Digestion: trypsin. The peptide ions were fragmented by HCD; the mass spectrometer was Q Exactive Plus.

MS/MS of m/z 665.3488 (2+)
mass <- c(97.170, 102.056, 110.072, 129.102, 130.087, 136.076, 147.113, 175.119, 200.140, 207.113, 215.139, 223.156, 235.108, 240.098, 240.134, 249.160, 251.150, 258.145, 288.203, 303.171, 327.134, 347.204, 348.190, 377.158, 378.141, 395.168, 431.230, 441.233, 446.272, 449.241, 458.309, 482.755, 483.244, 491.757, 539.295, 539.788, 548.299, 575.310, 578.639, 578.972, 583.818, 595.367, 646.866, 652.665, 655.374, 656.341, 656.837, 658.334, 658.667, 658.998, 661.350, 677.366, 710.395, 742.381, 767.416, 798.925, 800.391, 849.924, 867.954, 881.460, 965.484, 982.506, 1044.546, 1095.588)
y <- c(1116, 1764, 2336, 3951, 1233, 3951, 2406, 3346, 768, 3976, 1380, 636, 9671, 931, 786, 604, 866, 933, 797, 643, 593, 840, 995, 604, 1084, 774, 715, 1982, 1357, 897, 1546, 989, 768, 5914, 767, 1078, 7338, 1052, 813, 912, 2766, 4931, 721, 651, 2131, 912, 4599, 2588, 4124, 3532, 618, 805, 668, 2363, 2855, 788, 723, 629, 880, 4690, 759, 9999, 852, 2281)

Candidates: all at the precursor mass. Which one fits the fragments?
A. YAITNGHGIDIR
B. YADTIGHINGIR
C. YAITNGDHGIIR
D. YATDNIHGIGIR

Option C: YAITNGDHGIIR. Matched b and y ions by option: 14 for A, 6 for B, 16 for C and 7 for D.

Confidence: 99%
Interpreted peaks: 110.072 Imm-H; 136.076 Imm-Y; 175.119 y1; 207.113 a2; 215.139 int IT; 235.108 b2; 288.203 y2; 348.190 b3; 431.230 b4-18; 441.233 y8^2; 449.241 b4; 458.309 y4; 482.755 y9-18^2; 483.244 y9-17^2; 491.757 y9^2; 539.295 y10-18^2; 539.788 y10-17^2; 548.299 y10^2; 575.310 y11-17^2; 583.818 y11^2; 595.367 y5; 656.341 parent-18^2; 656.837 parent-17^2; 710.395 y6; 767.416 y7; 881.460 y8; 965.484 y9-17; 982.506 y9; 1095.588 y10